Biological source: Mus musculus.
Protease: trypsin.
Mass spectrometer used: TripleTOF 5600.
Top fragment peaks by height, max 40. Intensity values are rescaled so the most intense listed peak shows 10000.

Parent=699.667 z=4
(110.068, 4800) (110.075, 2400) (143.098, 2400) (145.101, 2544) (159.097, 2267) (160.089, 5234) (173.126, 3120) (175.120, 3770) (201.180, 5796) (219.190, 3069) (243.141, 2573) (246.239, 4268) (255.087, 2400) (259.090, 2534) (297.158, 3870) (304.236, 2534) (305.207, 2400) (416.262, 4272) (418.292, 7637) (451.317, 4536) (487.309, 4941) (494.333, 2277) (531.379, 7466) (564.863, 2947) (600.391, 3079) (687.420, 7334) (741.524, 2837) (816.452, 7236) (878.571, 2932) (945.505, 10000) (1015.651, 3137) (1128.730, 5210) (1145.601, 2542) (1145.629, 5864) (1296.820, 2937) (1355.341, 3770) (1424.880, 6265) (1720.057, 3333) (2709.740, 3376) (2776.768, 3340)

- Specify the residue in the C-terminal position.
  R (arginine).

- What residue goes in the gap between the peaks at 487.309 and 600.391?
  That is a gap of 113.082, so it matches leucine or isoleucine (L/I) (residue mass 113.084).

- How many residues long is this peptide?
  It has 22 residues.

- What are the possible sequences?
  [iTRAQ8plex]-LLPLHHLPAQLLSIEESLALQR (confidence 99%)

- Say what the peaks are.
  175.120 [y1], 297.158 [internal PAQ], 416.262 [y3], 418.292 [b1], 487.309 [y4], 531.379 [b2], 564.863 [b7^2], 600.391 [y5], 687.420 [y6], 741.524 [b4], 816.452 [y7], 878.571 [b5], 945.505 [y8], 1015.651 [b6], 1128.730 [b7], 1145.629 [y10], 1296.820 [b9], 1424.880 [b10], 1720.057 [b13-H2O]